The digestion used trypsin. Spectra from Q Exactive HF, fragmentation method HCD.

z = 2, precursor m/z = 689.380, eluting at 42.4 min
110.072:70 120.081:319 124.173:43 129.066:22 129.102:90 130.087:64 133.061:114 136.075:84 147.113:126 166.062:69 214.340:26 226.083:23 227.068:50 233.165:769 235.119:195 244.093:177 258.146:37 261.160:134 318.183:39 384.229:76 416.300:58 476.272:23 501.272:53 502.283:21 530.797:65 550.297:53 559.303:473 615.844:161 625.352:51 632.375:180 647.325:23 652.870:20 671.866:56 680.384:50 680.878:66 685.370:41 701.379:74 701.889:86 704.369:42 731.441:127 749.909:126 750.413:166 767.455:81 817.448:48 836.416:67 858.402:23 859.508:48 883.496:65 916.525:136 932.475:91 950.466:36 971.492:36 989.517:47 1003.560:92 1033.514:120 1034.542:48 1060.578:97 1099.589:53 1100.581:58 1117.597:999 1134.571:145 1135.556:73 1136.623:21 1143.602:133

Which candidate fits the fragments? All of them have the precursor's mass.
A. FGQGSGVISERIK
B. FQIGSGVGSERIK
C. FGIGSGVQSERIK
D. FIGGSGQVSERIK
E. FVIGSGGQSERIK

D, namely FIGGSGQVSERIK. Matched b and y ions by option: 4 for A, 4 for B, 11 for C, 16 for D and 5 for E.

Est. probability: 0.99
Assigned peaks:
120.08,immonium F
129.10,y1-H2O+
130.09,y1-NH3+
147.11,y1+
233.17,a2+
261.16,b2+
318.18,b3+
416.30,y3+
502.28,y9++
530.80,y10++
550.30,y11-H2O++
559.30,y11++
615.84,y12++
632.38,y5+
647.33,b7+
680.38,parent-H2O++
680.88,parent-NH3++
731.44,y6+
859.51,y7+
916.53,y8+
1003.56,y9+
1060.58,y10+
1099.59,y11-H2O+
1100.58,y11-NH3+
1117.60,y11+